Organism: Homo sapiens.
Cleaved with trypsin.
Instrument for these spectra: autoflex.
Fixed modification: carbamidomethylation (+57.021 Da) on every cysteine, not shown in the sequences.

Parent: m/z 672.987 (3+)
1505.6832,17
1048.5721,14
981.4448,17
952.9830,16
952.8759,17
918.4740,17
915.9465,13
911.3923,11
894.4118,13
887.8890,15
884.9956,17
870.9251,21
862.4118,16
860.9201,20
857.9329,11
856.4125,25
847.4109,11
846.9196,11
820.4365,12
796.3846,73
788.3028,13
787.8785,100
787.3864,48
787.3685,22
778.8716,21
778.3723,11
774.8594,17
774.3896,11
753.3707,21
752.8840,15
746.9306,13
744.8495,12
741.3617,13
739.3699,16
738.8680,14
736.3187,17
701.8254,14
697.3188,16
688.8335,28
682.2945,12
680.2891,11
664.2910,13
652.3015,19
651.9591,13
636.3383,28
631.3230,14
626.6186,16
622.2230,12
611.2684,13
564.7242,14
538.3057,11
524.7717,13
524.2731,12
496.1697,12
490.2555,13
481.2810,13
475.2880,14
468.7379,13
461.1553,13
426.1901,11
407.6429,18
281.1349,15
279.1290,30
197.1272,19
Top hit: FNVLHWHIVDDQSFPY - fair
Neutral mass: 2015.939 Da
Fragment annotation: y2 (279.1290) | y3 (426.1901) | b8^2 (524.2731) | b10^2 (631.3230) | b11^2 (688.8335) | b12^2 (752.8840) | b13^2 (796.3846) | b13-H2O^2 (787.3864) | b13-NH3^2 (787.8785) | b14-H2O^2 (860.9201) | b8^2+i (524.7717)